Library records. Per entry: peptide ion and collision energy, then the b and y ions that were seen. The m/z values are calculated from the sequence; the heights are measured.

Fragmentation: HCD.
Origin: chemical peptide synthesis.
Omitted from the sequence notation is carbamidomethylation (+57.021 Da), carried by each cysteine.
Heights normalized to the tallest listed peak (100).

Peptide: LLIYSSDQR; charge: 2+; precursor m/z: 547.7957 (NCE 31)
175.119 6 y(1)+
227.175 77 b(2)+
303.178 45 y(2)+
340.259 8 b(3)+
378.170 2 y(6)++
418.204 2 y(3)+
505.237 9 y(4)+
592.269 53 y(5)+
755.332 100 y(6)+
868.416 84 y(7)+
981.500 9 y(8)+

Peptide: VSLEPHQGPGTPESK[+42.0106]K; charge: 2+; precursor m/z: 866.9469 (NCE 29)
147.113 5 y(1)+
187.108 4 b(2)+
300.192 3 b(3)+
317.218 6 y(2)+
404.250 13 y(3)+
429.234 7 b(4)+
604.307 13 y(11)++
630.346 35 y(5)+
652.833 100 y(12)++
663.346 8 b(6)+
708.841 3 b(14)++
717.355 6 y(13)++
731.393 4 y(6)+
773.897 9 y(14)++
791.405 15 b(7)+
817.413 11 y(15)++
848.426 9 b(8)+
885.468 18 y(8)+
942.489 39 y(9)+
1002.500 2 b(10)+
1070.548 11 y(10)+
1103.548 12 b(11)+
1207.607 7 y(11)+
1304.659 29 y(12)+
1329.643 6 b(13)+
1416.675 3 b(14)+
1433.702 5 y(13)+
1586.781 1 b(15)+

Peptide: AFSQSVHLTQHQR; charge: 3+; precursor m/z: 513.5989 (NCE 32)
175.119 5 y(1)+
219.113 12 b(2)+
303.178 4 y(2)+
306.145 2 b(3)+
391.717 2 y(6)++
440.236 6 y(3)+
460.246 18 y(7)++
509.781 5 y(8)++
553.297 18 y(9)++
568.295 5 y(4)+
617.326 8 y(10)++
660.842 100 y(11)++
669.343 18 y(5)+
734.376 11 y(12)++
782.427 15 y(6)+
919.486 16 y(7)+
1018.554 2 y(8)+
1105.586 4 y(9)+